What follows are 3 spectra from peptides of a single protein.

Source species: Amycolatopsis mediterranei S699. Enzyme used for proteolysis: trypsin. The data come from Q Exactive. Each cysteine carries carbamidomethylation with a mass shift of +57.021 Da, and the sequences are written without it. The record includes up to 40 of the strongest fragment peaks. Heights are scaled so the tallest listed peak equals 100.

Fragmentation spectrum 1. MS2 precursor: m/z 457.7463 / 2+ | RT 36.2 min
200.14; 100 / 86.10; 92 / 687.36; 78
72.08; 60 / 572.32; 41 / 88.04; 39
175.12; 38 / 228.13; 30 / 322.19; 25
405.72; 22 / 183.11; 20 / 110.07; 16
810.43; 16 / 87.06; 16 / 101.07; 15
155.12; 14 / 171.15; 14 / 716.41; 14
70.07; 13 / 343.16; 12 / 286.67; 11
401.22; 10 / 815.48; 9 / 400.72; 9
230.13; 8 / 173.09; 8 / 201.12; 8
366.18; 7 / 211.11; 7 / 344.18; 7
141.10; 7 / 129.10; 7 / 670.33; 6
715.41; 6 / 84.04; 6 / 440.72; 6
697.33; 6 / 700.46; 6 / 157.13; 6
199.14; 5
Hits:
#1 NLDLHFR	99%
Fragment annotation: y1 +R at 175.12, y2 +F at 322.19, y4 +LH at 572.32, y4++ at 286.67, y5 +D at 687.36, y5++ at 344.18, y6++ +L at 400.72, b2 +NL at 228.13, b3 +D at 343.16, y5-NH3 at 670.33, b2-NH3 at 211.11, a1 at 87.06, a2 at 200.14, int. DLH at 366.18, imm L/I at 86.10, imm D at 88.04, imm H at 110.07

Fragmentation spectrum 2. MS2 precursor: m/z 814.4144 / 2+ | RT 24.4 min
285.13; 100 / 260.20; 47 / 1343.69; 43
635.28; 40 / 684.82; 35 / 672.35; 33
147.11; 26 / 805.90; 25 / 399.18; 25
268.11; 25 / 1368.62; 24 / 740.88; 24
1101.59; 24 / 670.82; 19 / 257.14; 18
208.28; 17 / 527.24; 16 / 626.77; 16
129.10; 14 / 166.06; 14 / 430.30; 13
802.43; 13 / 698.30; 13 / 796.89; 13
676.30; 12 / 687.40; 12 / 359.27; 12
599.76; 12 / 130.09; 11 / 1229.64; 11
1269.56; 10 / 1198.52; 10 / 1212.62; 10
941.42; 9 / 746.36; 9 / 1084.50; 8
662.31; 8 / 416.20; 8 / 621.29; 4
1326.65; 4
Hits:
#1 FHNQGNKDQEAVIK	99%
Fragment annotation: y1 +K at 147.11, y2 +I at 260.20, y3 +V at 359.27, y4 +A at 430.30, y6 +QE at 687.40, y7 +D at 802.43, y10 +GNK at 1101.59, y11 +Q at 1229.64, y12 +N at 1343.69, y12++ at 672.35, y13++ +H at 740.88, b2 +FH at 285.13, b3 +N at 399.18, b4 +Q at 527.24, b6 +GN at 698.30, b8 +KD at 941.42, b10 +QE at 1198.52, b10++ at 599.76, b11 +A at 1269.56, b11++ at 635.28, b12 +V at 1368.62, b12++ at 684.82, y1-H2O at 129.10, y1-NH3 at 130.09, y11-NH3 at 1212.62, y12-NH3 at 1326.65, b11-NH3++ at 626.77, b12-NH3++ at 676.30, a2 at 257.14, p-NH3++ at 805.90

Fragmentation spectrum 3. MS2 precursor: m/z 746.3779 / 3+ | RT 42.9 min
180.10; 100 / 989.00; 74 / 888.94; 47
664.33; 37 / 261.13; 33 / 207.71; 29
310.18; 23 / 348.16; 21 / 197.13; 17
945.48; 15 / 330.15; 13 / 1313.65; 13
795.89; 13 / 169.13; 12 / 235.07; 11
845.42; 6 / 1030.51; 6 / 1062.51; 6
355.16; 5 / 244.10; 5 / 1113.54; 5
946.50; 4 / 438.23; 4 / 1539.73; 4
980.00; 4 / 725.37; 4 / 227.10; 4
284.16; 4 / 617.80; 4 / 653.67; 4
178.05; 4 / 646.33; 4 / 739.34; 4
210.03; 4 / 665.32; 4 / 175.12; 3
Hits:
#1 IM(ox)SLSVLNEGRDELPEQYK	99%
Fragment annotation: y2 +YK at 310.18, y3 +Q at 438.23, y5 +PE at 664.33, y10++ at 617.80, y12++ +NE at 739.34, y13++ +L at 795.89, y14++ +V at 845.42, y15++ +S at 888.94, y16++ +L at 945.48, y17++ +S at 989.00, y18++ +M(ox) at 1062.51, b2 +IM(ox) at 261.13, b3 +S at 348.16, y5-H2O at 646.33, y17-H2O++ at 980.00, y18-CH4SO++ at 1030.51, b2-CH4SO at 197.13, b3-CH4SO at 284.16, b3-H2O at 330.15, b12-H2O at 1313.65, int. PE at 227.10, int. M(ox)S at 235.07, int. PEQ at 355.16

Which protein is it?
DsbA oxidoreductase (RAM_34970, A0A9R0P391).

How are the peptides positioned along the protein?
NLDLHFR (36-42), IMSLSVLNEGRDELPEQYK (43-61), FHNQGNKDQEAVIK (97-110).

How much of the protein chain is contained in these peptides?
Residue count: 40 covered of 206 total (19%).